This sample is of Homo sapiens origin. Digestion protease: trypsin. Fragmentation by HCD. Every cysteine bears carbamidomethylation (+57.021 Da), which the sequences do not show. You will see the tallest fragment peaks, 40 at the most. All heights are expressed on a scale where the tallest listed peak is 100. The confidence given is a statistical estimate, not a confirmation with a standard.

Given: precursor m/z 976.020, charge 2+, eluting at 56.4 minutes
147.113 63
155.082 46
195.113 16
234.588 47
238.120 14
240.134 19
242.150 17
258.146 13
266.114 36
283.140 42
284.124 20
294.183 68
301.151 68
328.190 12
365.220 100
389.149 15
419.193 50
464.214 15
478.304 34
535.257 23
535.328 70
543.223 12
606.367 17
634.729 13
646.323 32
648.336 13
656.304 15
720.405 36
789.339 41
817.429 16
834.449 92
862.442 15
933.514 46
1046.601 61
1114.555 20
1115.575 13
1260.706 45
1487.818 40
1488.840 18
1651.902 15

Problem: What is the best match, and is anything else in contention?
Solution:
#1 [Carbamyl]-KEYGGLDVLVNNAGIAFK | high, 99%

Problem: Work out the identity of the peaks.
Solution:
147.11 y1
294.18 y2
365.22 y3
478.30 y4
535.33 y5
606.37 y6
720.41 y7
834.45 y8
933.51 y9
1046.60 y10
1260.71 y12
1487.82 y15
301.15 b2
464.21 b3
817.43 y8-NH3
283.14 b2-H2O
284.12 b2-NH3
789.34 b7-NH3
242.15 int. AGI
328.19 int. LDV

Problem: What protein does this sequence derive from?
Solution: Carbonyl reductase [NADPH] 1 (CBR1, P16152), residues 79 to 96.

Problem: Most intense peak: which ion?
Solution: m/z 365.220 is identified as y3, representing the last 3 residues (AFK), charge 1+.

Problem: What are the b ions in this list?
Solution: b2 and b3.